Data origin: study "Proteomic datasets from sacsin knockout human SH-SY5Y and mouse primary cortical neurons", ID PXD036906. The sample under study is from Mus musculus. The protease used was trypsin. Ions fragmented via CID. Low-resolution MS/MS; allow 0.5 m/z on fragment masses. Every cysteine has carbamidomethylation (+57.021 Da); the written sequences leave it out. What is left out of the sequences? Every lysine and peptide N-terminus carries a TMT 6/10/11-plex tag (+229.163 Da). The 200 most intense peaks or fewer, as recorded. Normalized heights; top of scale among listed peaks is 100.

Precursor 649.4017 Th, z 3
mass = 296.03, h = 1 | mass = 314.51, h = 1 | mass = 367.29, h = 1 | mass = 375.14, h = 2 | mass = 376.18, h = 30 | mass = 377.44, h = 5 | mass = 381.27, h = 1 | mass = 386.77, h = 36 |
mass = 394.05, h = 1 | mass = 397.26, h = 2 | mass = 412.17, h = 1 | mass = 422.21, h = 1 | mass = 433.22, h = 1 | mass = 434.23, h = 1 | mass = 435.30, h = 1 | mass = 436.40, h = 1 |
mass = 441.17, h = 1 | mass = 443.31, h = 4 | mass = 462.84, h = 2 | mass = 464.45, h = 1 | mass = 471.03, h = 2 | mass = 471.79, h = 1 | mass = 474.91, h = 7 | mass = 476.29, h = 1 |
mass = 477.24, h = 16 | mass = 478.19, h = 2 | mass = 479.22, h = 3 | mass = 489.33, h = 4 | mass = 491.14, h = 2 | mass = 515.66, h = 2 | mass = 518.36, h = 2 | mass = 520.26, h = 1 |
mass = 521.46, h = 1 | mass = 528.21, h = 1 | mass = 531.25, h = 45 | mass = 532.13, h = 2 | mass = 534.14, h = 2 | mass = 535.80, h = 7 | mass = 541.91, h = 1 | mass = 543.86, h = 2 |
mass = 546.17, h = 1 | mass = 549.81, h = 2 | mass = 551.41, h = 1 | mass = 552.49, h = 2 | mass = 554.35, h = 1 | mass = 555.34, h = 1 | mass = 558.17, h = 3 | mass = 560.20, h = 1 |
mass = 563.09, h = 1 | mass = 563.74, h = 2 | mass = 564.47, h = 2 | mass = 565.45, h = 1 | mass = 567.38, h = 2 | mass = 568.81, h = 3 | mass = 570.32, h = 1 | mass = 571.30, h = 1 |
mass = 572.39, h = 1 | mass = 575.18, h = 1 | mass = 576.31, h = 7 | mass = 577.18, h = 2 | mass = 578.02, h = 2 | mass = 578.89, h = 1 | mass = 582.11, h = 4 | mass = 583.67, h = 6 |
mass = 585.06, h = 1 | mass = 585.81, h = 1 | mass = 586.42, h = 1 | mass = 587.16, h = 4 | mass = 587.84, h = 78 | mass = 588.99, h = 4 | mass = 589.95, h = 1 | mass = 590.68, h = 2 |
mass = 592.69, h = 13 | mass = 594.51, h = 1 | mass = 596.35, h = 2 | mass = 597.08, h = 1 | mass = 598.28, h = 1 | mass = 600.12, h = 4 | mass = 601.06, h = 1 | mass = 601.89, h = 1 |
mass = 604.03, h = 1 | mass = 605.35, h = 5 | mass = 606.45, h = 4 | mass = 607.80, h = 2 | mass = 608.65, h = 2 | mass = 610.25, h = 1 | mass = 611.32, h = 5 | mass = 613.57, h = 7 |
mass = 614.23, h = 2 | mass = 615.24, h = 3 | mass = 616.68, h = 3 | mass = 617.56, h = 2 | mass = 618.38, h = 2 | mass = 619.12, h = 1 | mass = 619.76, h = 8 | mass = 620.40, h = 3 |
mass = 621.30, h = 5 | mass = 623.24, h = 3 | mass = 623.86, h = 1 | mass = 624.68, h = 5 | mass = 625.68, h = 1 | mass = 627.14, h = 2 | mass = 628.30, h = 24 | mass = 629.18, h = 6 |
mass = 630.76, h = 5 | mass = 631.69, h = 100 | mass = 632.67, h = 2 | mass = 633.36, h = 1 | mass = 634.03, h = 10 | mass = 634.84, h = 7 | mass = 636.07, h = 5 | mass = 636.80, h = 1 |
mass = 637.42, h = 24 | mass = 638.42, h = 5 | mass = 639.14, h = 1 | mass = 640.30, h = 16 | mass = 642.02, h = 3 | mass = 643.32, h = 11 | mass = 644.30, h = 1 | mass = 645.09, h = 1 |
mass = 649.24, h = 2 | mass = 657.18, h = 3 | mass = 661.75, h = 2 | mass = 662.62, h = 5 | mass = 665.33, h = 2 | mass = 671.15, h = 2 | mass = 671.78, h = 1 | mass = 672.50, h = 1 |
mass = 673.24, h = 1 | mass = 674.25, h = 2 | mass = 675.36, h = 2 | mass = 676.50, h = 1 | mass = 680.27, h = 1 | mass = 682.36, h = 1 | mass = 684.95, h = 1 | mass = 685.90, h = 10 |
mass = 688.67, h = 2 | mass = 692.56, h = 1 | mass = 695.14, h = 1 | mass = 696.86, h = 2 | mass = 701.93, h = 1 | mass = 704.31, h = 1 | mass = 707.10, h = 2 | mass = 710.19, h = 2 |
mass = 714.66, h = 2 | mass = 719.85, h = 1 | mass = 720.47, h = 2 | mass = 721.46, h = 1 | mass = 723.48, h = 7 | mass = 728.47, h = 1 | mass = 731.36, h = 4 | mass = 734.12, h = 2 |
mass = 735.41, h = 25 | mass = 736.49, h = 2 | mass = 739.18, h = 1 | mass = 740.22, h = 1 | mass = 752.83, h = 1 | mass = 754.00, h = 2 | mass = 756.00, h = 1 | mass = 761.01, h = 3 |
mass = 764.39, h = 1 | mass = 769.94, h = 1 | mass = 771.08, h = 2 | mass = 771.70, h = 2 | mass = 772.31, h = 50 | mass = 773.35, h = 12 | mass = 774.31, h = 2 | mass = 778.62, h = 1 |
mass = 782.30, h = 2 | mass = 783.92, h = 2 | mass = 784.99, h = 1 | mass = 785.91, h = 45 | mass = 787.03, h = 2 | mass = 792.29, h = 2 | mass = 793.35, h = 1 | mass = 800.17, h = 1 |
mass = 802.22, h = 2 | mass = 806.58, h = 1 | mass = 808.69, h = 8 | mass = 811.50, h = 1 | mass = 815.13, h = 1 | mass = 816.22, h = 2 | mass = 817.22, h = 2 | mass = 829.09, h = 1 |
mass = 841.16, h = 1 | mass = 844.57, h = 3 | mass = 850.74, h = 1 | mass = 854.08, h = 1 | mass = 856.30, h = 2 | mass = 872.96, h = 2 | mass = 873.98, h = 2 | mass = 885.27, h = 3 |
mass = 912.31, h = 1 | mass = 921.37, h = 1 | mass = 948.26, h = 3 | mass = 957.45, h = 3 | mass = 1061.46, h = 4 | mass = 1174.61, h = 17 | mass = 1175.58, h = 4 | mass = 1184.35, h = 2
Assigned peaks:
376.18: y1 +K
477.24: y2 +T
576.31: y3 +V
675.36: y4 +V
772.31: y5 +P
386.77: y5^2+
443.31: y6^2+ +L
1061.46: b7
531.25: b7^2+
1174.61: b8 +L
587.84: b8^2+
685.90: b10^2+ +PV
735.41: b11^2+ +V
623.24: a3
785.91: b12^2+ or y12^2+
643.32: precursor-H2O^3+
478.19: y2 isotope
577.18: y3 isotope
676.50: y4 isotope
773.35: y5 isotope
1175.58: b8 isotope
Candidate: FCNLALLLPVVTK
Certainty: confident, 99%
Also possible: none close
Molecular formula: C86[13C]8H158N18[15N]2O21S; Explained intensity: 42%; Cleavages seen: 6 of 12; Neutral mass: 1945.183 Da; Residues whose order the peaks leave open: F1-L7